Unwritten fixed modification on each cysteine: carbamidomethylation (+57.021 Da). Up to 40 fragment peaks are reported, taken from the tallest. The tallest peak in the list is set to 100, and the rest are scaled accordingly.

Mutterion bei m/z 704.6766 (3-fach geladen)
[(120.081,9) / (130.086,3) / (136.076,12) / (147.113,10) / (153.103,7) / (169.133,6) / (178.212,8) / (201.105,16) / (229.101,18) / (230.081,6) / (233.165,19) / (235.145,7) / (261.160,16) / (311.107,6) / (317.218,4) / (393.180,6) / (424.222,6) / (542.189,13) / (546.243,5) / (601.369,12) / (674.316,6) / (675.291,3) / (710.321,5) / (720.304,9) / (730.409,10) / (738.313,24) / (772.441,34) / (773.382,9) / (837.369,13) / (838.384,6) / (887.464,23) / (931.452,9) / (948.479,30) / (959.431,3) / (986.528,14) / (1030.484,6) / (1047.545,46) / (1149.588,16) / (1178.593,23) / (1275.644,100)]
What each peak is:
| m/z | ion |
|---|---|
| 130.086 | y1-NH3 |
| 136.076 | Imm-Y |
| 147.113 | y1 |
| 201.105 | internal PM-CO |
| 229.101 | internal PM |
| 311.107 | b2 |
| 317.218 | y3 |
| 542.189 | b5 |
| 601.369 | y6 |
| 674.316 | b7-CH4SO |
| 710.321 | a7 |
| 720.304 | b7-H2O |
| 730.409 | y7 |
| 738.313 | b7 |
| 773.382 | b8-CH4SO |
| 837.369 | b8 |
| 931.452 | y8-NH3 |
| 948.479 | y8 |
| 1047.545 | y9 |
| 1178.593 | y10 |
| 1275.644 | y11 |
Proposed sequence: YM(+15.99)SSGPVVPMVW(+31.99)EGLNAVK
Assignment confidence: 90%
Other contenders: none close
Modified residues: oxidation on M2 and dioxidation on W12; Formula: C94H146N22O29S2; Theoretical neutral mass: 2111.0067 Da; Mass error: +0.6 ppm; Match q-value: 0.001; Precursor neutral mass: 2111.008 Da; Order taken from the database: Y1-M2, S3-G5, P6-V7, G14-N16, A17-V18

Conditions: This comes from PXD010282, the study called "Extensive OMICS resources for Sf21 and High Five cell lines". Organisms in this study: Spodoptera frugiperda and Trichoplusia ni. Conditions of this sample: strain: High Five; material: cells; extract: tryptic peptides, high pH reversed-phase prefractionated; method: MaxQuant Andromeda peak list, HCD FTMS. The digestion used trypsin. The software merged each recognised isotope cluster into one peak at charge 1.